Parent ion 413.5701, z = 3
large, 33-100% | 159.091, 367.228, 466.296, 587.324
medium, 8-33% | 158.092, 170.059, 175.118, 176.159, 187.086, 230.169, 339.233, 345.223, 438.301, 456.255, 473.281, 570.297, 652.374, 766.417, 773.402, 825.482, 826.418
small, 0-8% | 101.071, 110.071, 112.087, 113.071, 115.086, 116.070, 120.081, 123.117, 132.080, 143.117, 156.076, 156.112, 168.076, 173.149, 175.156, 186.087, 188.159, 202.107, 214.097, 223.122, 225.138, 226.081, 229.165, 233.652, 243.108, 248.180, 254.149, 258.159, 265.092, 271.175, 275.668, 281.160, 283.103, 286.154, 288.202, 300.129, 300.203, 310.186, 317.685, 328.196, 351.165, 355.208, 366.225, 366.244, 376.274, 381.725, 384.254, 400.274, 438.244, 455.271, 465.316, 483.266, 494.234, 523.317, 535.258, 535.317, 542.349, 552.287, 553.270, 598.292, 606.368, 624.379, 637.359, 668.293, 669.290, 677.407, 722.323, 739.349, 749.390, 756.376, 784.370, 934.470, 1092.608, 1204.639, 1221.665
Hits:
  [+229.1629]-HVWNQGIR (99%)
Calculated monoisotopic mass: 1237.6883 Da | Species: Nematostella vectensis | Precursor neutral mass: 1237.688 Da
Peak annotations: 367.228 -> b1; 159.091 -> W immonium; 466.296 -> b2; 587.324 -> y5; 230.169 -> whole tag; 175.118 -> y1; 339.233 -> a1; 345.223 -> y3; 473.281 -> y4; 570.297 -> y5-NH3; 438.301 -> a2; 158.092 -> y1-NH3; 456.255 -> y4-NH3; 773.402 -> y6; 766.417 -> b4; 652.374 -> b3; 110.071 -> H immonium; 756.376 -> y6-NH3; 624.379 -> a3; 455.271 -> y4-H2O; 243.108 -> int(NQ); 112.087 -> R-NH3 immonium; 288.202 -> y2; 101.071 -> Q immonium; 300.129 -> int(NQG); 328.196 -> y3-NH3; 271.175 -> y2-NH3; 934.470 -> b6-NH3; 258.159 -> int(VW-CO); 749.390 -> b4-NH3; 233.652 -> b2++; 286.154 -> int(VW); 317.685 -> b3-H2O++; 186.087 -> int(QG)

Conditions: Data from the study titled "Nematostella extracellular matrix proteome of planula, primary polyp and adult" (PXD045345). The sample originates from Nematostella vectensis. The sample: material: decellularized mesoglea (extracellular matrix). Protease for the digest: trypsin. The data come from Q Exactive.